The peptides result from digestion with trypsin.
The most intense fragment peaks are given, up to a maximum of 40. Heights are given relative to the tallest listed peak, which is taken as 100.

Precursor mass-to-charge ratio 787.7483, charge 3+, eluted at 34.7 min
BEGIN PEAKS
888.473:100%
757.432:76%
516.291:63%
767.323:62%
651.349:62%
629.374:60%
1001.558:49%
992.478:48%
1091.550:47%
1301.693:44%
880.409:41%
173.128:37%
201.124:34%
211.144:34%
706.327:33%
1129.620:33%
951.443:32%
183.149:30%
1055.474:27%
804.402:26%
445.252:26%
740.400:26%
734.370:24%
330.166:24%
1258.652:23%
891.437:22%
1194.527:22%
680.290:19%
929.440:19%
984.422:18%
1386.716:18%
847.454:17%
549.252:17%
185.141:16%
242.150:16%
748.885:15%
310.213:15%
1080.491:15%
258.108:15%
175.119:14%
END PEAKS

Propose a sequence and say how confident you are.
SLEYQLLQQEQLMQLANGVR (confidence 99%)

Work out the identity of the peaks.
175.119,y1 +R
445.252,y4 +NGV
516.291,y5 +A
629.374,y6 +L
757.432,y7 +Q
888.473,y8 +M
1001.558,y9 +L
1129.620,y10 +Q
1258.652,y11 +E
1386.716,y12 +Q
201.124,b2 +SL
330.166,b3 +E
734.370,b6 +YQL
847.454,b7 +L
740.400,y7-NH3
748.885,y13-H2O++
173.128,a2
242.150,int. QL
258.108,int. QE

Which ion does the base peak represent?
The peak at m/z 888.473 is assigned to y8, which represents the last 8 residues (MQLANGVR), charge 1+.